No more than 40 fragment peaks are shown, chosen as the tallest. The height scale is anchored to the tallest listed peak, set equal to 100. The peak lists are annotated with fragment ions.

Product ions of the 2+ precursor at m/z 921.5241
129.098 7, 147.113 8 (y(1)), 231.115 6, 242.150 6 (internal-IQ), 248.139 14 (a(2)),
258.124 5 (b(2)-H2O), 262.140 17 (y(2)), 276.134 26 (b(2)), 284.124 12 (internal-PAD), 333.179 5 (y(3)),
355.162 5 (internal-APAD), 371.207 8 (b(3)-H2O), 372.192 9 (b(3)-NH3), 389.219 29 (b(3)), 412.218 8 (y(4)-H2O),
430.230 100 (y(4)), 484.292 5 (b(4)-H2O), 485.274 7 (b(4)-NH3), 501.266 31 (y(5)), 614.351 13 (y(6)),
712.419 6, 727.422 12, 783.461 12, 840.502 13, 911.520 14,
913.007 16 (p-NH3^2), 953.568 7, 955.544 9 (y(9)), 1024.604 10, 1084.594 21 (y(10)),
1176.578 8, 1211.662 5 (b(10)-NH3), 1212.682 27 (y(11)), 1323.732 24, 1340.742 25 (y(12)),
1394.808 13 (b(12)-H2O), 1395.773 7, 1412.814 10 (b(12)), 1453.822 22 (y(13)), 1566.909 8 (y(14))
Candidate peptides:
1. QFIIQKEDLLLAPADK (0.99)
Modifications: none; Precursor error: +2.1 ppm; Backbone bonds with an ion: 12 of 15; Taxon: Sordaria macrospora; Stretches of unproven order: Q1-F2, D8-L10

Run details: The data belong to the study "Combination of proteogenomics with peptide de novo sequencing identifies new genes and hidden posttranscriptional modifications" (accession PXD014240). This sample is of Sordaria macrospora origin. Conditions of this sample: strain: R19027 (wild type); genotype: wild type; genome: PRJNA391581; material: mycelium; time: 7 days; medium: BMM liquid medium; method: trypsin digestion, pH 8. Proteins were proteolysed with trypsin.